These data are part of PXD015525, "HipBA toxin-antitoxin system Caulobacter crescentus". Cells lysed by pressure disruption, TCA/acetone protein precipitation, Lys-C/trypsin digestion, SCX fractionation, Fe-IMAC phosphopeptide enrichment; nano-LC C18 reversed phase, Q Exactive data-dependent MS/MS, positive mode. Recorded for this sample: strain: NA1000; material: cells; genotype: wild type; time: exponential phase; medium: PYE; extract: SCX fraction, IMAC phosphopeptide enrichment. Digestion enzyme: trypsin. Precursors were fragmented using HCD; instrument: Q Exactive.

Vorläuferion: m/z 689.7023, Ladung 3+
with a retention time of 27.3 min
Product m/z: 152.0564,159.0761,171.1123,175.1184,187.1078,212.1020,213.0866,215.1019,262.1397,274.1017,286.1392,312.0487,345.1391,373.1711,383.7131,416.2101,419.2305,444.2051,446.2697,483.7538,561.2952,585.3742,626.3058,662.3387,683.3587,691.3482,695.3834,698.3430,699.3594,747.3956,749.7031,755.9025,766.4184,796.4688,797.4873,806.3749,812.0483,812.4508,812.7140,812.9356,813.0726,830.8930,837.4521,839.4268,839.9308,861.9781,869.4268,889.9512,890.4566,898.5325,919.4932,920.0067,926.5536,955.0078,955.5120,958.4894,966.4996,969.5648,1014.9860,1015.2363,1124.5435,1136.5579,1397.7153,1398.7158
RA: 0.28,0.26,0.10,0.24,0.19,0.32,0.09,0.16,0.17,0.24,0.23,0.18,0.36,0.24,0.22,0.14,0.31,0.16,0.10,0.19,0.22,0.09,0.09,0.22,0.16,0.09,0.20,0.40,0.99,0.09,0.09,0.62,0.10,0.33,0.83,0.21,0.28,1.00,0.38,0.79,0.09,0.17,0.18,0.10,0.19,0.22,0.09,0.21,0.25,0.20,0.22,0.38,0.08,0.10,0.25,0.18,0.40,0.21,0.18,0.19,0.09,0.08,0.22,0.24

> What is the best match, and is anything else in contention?
ASADVILPLFRADHGLEDK
P(correct): 99%

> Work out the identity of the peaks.
y14^2+ (812.4508); y12^2+ (699.3594); y13^2+ (755.9025); y6 (698.3430); b4 (345.1391); b3-H2O (212.1020); b2 (159.0761); y3-H2O (373.1711); int. SAD (274.1017); y12 iso1 (1398.7158); int. ADV (286.1392); y12 (1397.7153); y15^2+ (861.9781); y16^2+ (919.4932); y2 (262.1397); b5 (444.2051); a5 (416.2101); y17^2+ (955.0078); y13-NH3^2+ (747.3956)

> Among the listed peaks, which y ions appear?
y2, y6, y12, y13, y14, y15, y16 and y17.

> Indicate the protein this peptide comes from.
Histidinol-phosphatase (CCNA_02335, A0A0H3CA67), residues 21 to 39.